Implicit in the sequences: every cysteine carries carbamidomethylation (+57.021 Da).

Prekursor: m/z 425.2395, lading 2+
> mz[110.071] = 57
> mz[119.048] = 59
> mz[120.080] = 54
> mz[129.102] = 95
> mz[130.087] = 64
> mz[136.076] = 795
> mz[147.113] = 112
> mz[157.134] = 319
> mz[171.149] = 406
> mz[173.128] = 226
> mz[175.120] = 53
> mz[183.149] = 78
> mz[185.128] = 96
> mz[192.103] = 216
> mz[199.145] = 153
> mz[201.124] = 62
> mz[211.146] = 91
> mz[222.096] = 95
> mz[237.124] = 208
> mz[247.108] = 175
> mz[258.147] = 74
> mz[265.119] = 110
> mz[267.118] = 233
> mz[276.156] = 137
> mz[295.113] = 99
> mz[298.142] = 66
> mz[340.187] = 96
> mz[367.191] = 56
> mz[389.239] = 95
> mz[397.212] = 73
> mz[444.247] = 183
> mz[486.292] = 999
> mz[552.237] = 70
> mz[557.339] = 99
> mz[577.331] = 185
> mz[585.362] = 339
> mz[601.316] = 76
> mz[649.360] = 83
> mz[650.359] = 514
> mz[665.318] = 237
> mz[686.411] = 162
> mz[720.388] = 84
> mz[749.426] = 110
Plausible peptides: {"YTVPLEK": "99%"}
Formula: C40H64N8O12
Error: +0.1 ppm
Matched intensity: 52%
Bond coverage: 6 of 6
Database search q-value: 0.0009
Protein's organism: Homo sapiens
Specificity: one end was not made by the enzyme
Peak labels: 129.102 y1-H2O | 130.087 y1-NH3 | 136.076 imm(Y) | 147.113 y1 | 173.128 int. TV-CO | 183.149 int. PL-CO | 201.124 int. TV | 211.146 int. PL | 237.124 a2 | 247.108 b2-H2O | 258.147 y2-H2O | 265.119 b2 | 276.156 y2 | 340.187 int. PLE | 389.239 y3 | 486.292 y4 | 585.362 y5 | 686.411 y6

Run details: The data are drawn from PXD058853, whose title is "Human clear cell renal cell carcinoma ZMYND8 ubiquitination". The sample material stems from Homo sapiens. 293T cells expressing HA- or Flag-tagged ZMYND8, ubiquitin and SPOP; anti-HA/anti-Flag agarose pull-down, SDS elution, trypsin digestion; EASY-nLC 1200 reversed-phase nanoLC, Orbitrap Exploris 480, HCD MS/MS, data-dependent acquisition. Recorded for this sample: strain: HEK293T; material: cell lysate immunoprecipitate; genotype: overexpression of tagged ZMYND8, ubiquitin and SPOP. The proteins were cleaved with trypsin. The software merged each recognised isotope cluster into one peak at charge 1.